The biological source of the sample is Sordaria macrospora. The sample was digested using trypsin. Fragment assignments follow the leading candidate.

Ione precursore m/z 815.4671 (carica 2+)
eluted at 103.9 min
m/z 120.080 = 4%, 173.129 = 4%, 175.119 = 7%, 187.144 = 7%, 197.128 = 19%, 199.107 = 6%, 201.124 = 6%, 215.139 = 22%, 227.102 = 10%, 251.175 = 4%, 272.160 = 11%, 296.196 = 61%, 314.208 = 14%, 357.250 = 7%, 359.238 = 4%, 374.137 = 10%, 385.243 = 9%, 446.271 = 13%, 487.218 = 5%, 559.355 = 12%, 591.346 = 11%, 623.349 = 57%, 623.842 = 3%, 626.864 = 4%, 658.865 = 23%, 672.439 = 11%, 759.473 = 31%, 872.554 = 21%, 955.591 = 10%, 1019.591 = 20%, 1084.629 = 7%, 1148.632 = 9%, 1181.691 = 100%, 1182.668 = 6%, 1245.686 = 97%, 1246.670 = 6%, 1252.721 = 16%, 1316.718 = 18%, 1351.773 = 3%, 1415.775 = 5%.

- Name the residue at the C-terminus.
  Arginine, written R.

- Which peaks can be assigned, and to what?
  1181.691 y11-CH4SO
1245.686 y11
296.196 b3-H2O
623.349 y11 2+
759.473 y7
658.865 y12 2+
215.139 b2
872.554 y8
1019.591 y9
197.128 b2-H2O
1316.718 y12
1252.721 y12-CH4SO
314.208 b3
446.271 y4
559.355 y5
672.439 y6
591.346 y11-CH4SO 2+
272.160 int(TVA)
955.591 y9-CH4SO
227.102 int(PE)
374.137 int(PEM[Oxidation])
1148.632 y10
385.243 b4
175.119 y1
1084.629 y10-CH4SO
357.250 a4
187.144 a2
199.107 int(PE-CO)
201.124 int(TV)
487.218 int(PEM[Oxidation]L)
626.864 y12-CH4SO 2+
359.238 y3
173.129 int(TV-CO)

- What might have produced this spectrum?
  LTVAPEM[Oxidation]LSLLSALR 0.99

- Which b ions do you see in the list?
  b2, b3 and b4.